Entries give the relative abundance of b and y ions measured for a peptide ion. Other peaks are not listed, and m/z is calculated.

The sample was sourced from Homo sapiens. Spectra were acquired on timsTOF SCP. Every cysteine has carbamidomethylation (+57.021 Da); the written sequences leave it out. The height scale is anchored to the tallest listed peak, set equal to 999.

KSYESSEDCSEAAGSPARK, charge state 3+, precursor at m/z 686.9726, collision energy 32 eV
216.134 822 b_2
471.304 999 y_4
487.257 645 y_10^2
508.240 336 b_4
558.336 637 y_5
595.272 416 b_5
615.357 734 y_6
682.304 336 b_6
686.394 424 y_7
687.262 504 b_12^2
757.432 336 y_8
886.474 407 y_9
926.374 177 b_8
965.908 548 y_18^2
973.506 398 y_10
1373.516 177 b_12

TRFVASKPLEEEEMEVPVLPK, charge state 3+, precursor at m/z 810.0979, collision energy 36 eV
244.166 640 y_2
357.250 525 y_3
456.318 115 y_4
504.293 128 b_4
553.371 897 y_5
652.439 602 y_6
662.362 525 b_6
758.886 794 b_13^2
781.482 973 y_7
790.457 397 b_7
819.918 346 y_14^2
824.406 999 b_14^2
888.927 679 b_15^2
912.522 461 y_8
938.461 717 b_16^2
1000.594 602 b_9
1041.565 320 y_9

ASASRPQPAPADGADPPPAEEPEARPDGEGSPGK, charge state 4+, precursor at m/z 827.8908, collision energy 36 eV
301.187 511 y_3
349.683 868 b_7^2
398.209 345 b_8^2
473.247 238 b_5
517.773 583 b_11^2
535.765 630 y_11^2
570.299 440 b_6
603.797 880 b_13^2
631.305 107 y_7
639.315 844 b_14^2
648.813 999 y_13^2
696.829 868 b_15^2
698.358 738 b_7
745.355 714 b_16^2
746.332 285 y_8
866.448 119 b_9
910.427 844 y_18^2
958.953 476 y_19^2
1016.466 904 y_20^2
1199.565 107 y_12
1206.586 511 b_13
1432.658 262 b_29^2

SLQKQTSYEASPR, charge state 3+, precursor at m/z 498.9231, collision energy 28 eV
329.182 162 b_3
359.204 155 y_3
430.241 999 y_4
457.277 260 b_4
559.283 598 y_5
585.336 352 b_5
722.347 535 y_6
773.415 295 b_7
809.379 366 y_7

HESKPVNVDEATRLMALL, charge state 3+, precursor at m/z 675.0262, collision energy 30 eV
267.109 999 b_2
446.238 550 b_8^2
482.236 148 b_4
603.791 436 b_11^2
678.357 523 b_6
817.496 154 y_7
835.469 322 y_15^2
889.946 617 b_16^2
1132.603 422 y_10